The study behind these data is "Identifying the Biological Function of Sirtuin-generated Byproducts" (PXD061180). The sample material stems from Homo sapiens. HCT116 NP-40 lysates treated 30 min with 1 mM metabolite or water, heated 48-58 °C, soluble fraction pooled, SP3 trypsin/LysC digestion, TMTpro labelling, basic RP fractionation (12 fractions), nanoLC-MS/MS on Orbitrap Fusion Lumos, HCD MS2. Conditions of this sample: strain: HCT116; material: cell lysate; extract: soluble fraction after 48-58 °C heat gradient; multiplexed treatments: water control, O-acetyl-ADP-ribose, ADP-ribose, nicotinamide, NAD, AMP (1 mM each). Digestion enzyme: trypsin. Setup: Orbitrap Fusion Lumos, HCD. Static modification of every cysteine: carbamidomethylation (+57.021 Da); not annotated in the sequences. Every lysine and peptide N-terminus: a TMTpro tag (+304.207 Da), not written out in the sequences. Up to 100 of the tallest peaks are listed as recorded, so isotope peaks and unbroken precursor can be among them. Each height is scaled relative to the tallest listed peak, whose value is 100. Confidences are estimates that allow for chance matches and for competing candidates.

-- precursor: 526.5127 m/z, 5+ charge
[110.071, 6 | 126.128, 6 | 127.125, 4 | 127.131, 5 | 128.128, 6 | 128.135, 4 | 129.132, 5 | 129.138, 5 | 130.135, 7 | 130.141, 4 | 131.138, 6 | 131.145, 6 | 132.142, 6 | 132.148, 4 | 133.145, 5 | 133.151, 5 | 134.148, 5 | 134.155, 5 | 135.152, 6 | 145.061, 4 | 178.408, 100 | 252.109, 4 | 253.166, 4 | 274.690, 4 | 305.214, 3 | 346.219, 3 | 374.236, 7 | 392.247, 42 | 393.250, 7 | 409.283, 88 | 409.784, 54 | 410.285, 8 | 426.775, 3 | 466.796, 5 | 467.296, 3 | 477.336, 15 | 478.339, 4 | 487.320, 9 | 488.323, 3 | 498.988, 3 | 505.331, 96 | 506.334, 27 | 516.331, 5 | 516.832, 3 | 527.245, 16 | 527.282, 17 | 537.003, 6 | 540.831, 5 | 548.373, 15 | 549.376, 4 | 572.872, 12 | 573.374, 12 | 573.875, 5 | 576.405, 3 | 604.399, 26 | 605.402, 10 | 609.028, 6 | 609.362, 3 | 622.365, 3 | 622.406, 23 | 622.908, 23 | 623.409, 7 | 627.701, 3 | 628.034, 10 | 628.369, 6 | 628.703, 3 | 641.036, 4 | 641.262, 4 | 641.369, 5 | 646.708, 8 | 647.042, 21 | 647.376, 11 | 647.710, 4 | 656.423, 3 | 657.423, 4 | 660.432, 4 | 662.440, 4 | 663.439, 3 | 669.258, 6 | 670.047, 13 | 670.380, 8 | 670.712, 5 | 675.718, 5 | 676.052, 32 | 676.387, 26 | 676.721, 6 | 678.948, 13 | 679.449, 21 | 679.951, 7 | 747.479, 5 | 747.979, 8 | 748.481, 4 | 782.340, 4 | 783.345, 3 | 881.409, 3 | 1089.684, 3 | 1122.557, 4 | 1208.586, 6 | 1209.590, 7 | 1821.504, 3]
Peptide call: SLVSGGTDNHLVLVDLRPK [near certain, 99%]
Modifications: only the fixed ones; Chemical formula: C104[13C]14H200N28[15N]4O34; Precursor error: +0.6 ppm; Backbone bonds with an ion: 13 of 18; Source protein: Serine hydroxymethyltransferase, mitochondrial (SHMT2, P34897); Residues: 371-389; Precursor neutral mass: 2627.527 Da; Specificity: one end was not made by the enzyme; Residues the ladder does not order: G6-N9, L16-R17, P18-K19
Labelled peaks: 110.07 is H immonium, 126.13 is reporter, 127.13 is reporter, 127.13 is reporter, 128.13 is reporter, 128.14 is reporter, 129.13 is reporter, 129.14 is reporter, 130.14 is reporter, 130.14 is reporter, 131.14 is reporter, 131.15 is reporter, 132.14 is reporter, 132.15 is reporter, 133.15 is reporter, 133.15 is reporter, 134.15 is reporter, 134.16 is reporter, 135.15 is reporter, 145.06 is internal-SG, 252.11 is internal-NH, 274.69 is y_2^2, 305.21 is intact tag, 392.25 is b_1, 393.25 is b_1 13C, 409.28 is y_4^2, 409.78 is y_4^2 13C, 410.29 is y_4^2 13C2, 466.80 is y_5^2, 467.30 is y_5^2 13C, 477.34 is a_2, 478.34 is a_2 13C, 487.32 is b_2-H2O, 488.32 is b_2-H2O 13C, 505.33 is b_2, 506.33 is b_2 13C, 516.33 is y_6^2, 516.83 is y_6^2 13C, 548.37 is y_2, 549.38 is y_2 13C, 572.87 is y_7^2, 573.37 is y_7^2 13C, 573.88 is y_7^2 13C2, 576.41 is a_3, 604.40 is b_3, 605.40 is b_3 13C, 622.41 is y_8^2, 622.91 is y_8^2 13C, 623.41 is y_8^2 13C2, 627.70 is y_14^3, 646.71 is y_15^3, 675.72 is y_16^3, 678.95 is y_9^2, 679.45 is y_9^2 13C, 679.95 is y_9^2 13C2, 747.48 is y_10^2, 747.98 is y_10^2 13C, 748.48 is y_10^2 13C2